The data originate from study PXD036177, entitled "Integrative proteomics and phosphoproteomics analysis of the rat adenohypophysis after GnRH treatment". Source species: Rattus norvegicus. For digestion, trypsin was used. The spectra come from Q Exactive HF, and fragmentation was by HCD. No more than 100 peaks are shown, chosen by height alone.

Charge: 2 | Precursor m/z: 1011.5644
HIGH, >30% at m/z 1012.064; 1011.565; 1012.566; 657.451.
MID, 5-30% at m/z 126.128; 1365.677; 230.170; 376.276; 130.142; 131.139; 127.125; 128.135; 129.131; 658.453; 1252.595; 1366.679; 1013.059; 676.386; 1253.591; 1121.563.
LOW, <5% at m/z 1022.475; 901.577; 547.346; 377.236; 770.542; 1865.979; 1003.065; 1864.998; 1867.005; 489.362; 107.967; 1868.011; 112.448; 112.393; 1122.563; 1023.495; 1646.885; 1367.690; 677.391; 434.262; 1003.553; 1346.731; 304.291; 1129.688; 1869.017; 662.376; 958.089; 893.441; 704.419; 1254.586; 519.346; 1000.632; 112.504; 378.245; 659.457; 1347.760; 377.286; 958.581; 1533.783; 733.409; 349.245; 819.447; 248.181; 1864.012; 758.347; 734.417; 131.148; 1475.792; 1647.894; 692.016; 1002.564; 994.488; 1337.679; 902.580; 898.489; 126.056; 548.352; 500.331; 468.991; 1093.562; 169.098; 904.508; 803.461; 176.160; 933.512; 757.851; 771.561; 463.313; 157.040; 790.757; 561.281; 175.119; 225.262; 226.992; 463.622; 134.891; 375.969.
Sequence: [TMT6plex]-FGLEGC[Carbamidomethyl]EVMIPALK[TMT6plex] (0.99)
Bonds covered: 12 of 13
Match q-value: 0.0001
Protein: 2-oxoglutarate dehydrogenase-like, mitochondrial (Ogdhl, D3ZQD3)
Precursor neutral mass: 2021.114 Da
Order not shown by the fragments: P11-A12
Fragment ions:
- 1012.064: parent(2+) 13C
- 1011.565: parent(2+)
- 1012.566: parent(2+) 13C2
- 657.451: y(4)
- 126.128: reporter ion
- 1365.677: b(10)
- 230.170: tag ion
- 376.276: y(1)
- 130.142: reporter ion
- 131.139: reporter ion
- 127.125: reporter ion
- 128.135: reporter ion
- 129.131: reporter ion
- 658.453: y(4) 13C
- 1252.595: b(9)
- 1366.679: b(10) 13C
- 1013.059: parent(2+) 13C3
- 676.386: b(4)
- 1253.591: b(9) 13C
- 1121.563: b(8)
- 1022.475: b(7)
- 901.577: y(6)
- 547.346: b(3)
- 377.236: b(1)
- 770.542: y(5)
- 1003.065: parent-NH3(2+)
- 489.362: y(2)
- 1122.563: b(8) 13C
- 1367.690: b(10) 13C2
- 677.391: b(4) 13C
- 434.262: b(2)
- 1346.731: y(10)
- 1129.688: y(8)
- 893.441: b(6)
- 1254.586: b(9) 13C2
- 519.346: a(3)
- 1000.632: y(7)
- 659.457: y(4) 13C2
- 1533.783: b(12)
- 733.409: b(5)
- 349.245: a(1)
- 734.417: b(5) 13C
- 131.148: reporter ion
- 1475.792: y(11)
- 1002.564: parent-H2O(2+)
- 994.488: a(7)
- 1337.679: a(10)
- 902.580: y(6) 13C
- 548.352: b(3) 13C
- 1093.562: a(8)
- 169.098: internal PA